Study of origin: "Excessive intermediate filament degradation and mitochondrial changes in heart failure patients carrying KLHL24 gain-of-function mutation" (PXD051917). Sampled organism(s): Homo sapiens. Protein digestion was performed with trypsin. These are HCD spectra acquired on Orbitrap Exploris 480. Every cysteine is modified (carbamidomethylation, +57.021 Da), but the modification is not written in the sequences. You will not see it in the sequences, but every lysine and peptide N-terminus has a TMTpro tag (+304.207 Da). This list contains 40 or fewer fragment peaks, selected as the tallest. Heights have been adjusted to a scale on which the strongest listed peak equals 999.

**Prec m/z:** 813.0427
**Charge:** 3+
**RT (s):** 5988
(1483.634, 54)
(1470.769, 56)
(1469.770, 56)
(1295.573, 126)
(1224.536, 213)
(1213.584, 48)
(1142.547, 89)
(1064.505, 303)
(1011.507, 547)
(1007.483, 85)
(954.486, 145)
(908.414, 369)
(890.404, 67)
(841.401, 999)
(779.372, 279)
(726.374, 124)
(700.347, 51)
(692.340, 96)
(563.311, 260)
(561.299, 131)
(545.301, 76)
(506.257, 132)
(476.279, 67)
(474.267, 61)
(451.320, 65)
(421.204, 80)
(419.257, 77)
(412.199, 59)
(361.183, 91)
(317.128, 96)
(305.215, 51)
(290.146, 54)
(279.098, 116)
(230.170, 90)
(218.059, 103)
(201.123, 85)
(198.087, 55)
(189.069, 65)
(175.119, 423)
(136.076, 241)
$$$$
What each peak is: 175.119 = y1+ +R | 290.146 = y2+ +D | 361.183 = y3+ +A | 474.267 = y4+ +L | 561.299 = y5+ +S | 692.340 = y6+ +M | 779.372 = y7+ +S | 908.414 = y8+ +E | 1007.483 = y9+ +V | 1064.505 = y10+ +G | 1224.536 = y11+ +C | 1295.573 = y12+ +A | 1483.634 = y14+ +GM | 419.257 = b1+ +N | 476.279 = b2+ +G | 563.311 = b3+ +S | 726.374 = b4+ +Y | 841.401 = b5+ +D | 954.486 = b6+ +I | 1011.507 = b7+ +G | 1142.547 = b8+ +M | 1213.584 = b9+ +A | 890.404 = y8-H2O+ | 545.301 = b3-H2O+ | 189.069 = internal GM | 201.123 = internal SL | 218.059 = internal CG | 279.098 = internal YD | 317.128 = internal CGV | 136.076 = Imm-Y | 305.215 = cleaved tag
Call: NGSYDIGMACGVESMSLADR, probability 0.99
Mods: only the fixed ones
Molecular formula: C93[13C]7H162N26[15N]2O36S3
Explained intensity: 90%
Bonds covered: 19 of 19
Source protein: 3-ketoacyl-CoA thiolase, peroxisomal (ACAA1, P09110)
Organism: Homo sapiens
Precursor neutral mass: 2436.106 Da